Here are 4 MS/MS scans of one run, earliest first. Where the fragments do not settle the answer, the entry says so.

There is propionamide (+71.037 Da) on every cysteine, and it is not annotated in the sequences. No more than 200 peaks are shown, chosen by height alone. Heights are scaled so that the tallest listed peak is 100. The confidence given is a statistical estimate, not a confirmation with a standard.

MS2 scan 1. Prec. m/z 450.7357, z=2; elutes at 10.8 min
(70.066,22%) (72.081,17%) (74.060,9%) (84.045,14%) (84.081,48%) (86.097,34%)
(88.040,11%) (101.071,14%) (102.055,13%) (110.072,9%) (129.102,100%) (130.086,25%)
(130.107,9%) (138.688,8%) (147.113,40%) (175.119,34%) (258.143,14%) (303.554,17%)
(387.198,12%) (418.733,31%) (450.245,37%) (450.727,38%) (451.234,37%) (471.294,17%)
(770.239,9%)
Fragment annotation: -
Proposed sequence: unidentified

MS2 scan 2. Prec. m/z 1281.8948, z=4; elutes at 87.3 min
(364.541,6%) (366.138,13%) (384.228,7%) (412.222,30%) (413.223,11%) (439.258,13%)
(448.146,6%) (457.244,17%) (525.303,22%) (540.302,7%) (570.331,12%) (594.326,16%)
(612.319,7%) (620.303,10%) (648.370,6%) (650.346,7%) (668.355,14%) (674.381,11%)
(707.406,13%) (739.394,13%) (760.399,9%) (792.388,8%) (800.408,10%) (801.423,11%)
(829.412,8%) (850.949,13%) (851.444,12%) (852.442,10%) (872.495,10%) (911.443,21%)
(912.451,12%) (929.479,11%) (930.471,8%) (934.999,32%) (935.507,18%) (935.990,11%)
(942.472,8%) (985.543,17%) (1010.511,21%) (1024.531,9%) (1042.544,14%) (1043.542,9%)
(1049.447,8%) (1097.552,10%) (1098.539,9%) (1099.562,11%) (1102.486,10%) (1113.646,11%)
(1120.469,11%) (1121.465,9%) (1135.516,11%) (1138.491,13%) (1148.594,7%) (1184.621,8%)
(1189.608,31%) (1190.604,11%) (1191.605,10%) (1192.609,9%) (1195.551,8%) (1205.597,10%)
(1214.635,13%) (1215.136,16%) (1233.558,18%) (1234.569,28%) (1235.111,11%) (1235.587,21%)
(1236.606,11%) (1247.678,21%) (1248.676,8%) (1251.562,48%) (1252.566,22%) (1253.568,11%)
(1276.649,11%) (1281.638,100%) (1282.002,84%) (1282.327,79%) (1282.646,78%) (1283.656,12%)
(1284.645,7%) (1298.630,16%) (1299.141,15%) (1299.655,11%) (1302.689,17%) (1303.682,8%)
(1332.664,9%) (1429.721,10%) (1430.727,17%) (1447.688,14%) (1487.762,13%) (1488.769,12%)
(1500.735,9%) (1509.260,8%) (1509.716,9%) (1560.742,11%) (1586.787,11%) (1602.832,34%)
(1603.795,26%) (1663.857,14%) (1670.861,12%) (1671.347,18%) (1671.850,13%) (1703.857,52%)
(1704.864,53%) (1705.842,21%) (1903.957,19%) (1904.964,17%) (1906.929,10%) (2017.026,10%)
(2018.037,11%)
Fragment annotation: -
Proposed sequence: unidentified

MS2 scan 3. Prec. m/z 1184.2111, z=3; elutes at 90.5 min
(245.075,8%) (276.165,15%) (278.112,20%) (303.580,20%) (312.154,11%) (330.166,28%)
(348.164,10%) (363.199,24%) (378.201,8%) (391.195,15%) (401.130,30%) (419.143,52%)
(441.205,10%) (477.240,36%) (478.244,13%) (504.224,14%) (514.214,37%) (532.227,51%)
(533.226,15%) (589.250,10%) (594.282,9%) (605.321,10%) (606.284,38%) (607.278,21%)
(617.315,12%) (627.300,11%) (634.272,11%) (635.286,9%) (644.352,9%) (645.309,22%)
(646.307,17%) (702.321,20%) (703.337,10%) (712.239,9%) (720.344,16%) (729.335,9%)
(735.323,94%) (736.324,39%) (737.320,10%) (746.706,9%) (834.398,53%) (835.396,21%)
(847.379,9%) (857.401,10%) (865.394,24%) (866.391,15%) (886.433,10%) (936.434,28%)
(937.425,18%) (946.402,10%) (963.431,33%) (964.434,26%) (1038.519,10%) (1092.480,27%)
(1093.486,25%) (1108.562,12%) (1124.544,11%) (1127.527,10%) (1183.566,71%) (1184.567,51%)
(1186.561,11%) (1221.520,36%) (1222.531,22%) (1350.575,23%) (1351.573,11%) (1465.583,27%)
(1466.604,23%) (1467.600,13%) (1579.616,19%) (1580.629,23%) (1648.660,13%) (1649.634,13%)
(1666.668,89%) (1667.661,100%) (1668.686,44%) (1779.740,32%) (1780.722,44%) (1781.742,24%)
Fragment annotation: -
Proposed sequence: none found

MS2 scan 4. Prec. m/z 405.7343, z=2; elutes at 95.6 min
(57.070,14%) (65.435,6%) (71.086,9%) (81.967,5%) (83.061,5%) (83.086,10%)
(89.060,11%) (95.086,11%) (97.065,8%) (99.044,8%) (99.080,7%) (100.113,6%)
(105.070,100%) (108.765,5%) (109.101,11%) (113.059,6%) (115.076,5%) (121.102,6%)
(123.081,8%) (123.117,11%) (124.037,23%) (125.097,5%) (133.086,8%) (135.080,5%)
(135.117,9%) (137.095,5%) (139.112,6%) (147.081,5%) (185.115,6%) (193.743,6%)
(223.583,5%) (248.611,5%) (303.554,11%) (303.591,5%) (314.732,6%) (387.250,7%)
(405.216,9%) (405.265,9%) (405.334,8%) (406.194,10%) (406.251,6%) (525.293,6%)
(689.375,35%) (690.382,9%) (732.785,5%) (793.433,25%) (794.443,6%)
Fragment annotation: -
Proposed sequence: no peptide assigned

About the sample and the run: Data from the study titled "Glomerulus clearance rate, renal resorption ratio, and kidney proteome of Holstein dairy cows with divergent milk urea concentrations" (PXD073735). The sample derives from Bos taurus. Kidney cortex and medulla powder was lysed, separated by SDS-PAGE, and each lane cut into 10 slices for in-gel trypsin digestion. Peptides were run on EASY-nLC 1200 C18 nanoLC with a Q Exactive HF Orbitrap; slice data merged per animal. Sample details: strain: German Holstein; material: kidney cortex and medulla; medium: total mixed ration, 15% crude protein. Protease for the digest: trypsin. Instrument: Q Exactive HF.